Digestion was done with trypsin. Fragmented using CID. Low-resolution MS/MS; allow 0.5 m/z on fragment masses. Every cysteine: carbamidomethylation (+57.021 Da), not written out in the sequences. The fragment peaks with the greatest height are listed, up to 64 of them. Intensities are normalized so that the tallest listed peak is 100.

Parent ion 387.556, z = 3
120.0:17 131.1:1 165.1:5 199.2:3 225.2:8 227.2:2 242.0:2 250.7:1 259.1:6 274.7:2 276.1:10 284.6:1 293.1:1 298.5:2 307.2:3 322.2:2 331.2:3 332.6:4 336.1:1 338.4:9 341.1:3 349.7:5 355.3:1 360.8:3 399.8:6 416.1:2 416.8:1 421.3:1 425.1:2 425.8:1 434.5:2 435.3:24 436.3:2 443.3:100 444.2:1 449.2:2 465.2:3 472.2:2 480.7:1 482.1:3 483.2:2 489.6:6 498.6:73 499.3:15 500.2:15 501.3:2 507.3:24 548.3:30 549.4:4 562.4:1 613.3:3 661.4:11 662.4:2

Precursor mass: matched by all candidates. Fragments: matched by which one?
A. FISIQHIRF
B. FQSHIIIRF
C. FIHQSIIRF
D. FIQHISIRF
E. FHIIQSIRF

B, namely FQSHIIIRF.

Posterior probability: 99%
Fragment matches:
* 120.0 = immonium F
* 259.1 = b2-NH3
* 276.1 = b2
* 307.2 = b5++
* 322.2 = y2
* 331.2 = y5++
* 399.8 = y6++
* 435.3 = y3
* 436.3 = y3 M+1
* 443.3 = y7++
* 498.6 = b8++
* 500.2 = b4
* 501.3 = b4 M+1
* 507.3 = y8++
* 548.3 = y4
* 549.4 = y4 M+1
* 613.3 = b5
* 661.4 = y5
* 662.4 = y5 M+1